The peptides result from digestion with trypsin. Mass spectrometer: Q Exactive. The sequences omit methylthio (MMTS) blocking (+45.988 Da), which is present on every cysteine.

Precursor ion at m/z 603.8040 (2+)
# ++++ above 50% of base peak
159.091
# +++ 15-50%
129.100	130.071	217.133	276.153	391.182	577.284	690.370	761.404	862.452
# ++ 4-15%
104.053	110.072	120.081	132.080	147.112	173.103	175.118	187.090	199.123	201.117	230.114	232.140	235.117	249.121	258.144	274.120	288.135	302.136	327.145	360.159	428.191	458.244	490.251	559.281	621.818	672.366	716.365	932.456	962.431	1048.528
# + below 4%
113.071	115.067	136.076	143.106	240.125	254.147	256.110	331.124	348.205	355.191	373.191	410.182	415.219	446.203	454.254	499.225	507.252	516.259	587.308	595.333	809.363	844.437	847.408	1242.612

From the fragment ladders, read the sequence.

Charge 2+ and m/z 603.8040 put the neutral mass of the precursor at 1205.593 Da.

From the C-terminus, the y series, with water plus one proton (19.018) as its origin:
y1 147.112: +128.094 = K
y2 276.153: +129.041 = E
y3 391.182: +115.029 = D
y4 490.251: +99.069 = V
y5 577.284: +87.033 = S
y6 690.370: +113.086 = L/I
y7 761.404: +71.034 = A
y8 862.452: +101.048 = T
y9 1048.528: +186.076 = W
From the final y ion to the full peptide (MH+): 158.07 = possibly A + S, or G + T

These singly charged ions give only part of the sequence: {158.07}WTALSVDEK. L is written for L/I.

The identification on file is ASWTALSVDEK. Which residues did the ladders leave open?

158.07 = AS (calculated 158.069)
The whole peptide comes to 1205.593 Da, against 1205.593 measured.

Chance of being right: 99%
Identified fragments: Imm-W 159.091; y8 862.452; y7 761.404; y5 577.284; y6 690.370; y2 276.153; y3 391.182; y1 147.112; y2-H2O 258.144; b3-H2O 327.145; y4 490.251; SW internal 274.120; y9 1048.528; b4-H2O 428.191; WT internal 288.135; SVD internal 302.136; SW-H2O internal 256.110; y9-NH3(2+) 516.259; LSVD internal 415.219; b5-H2O 499.225; b4 446.203; y8-H2O 844.437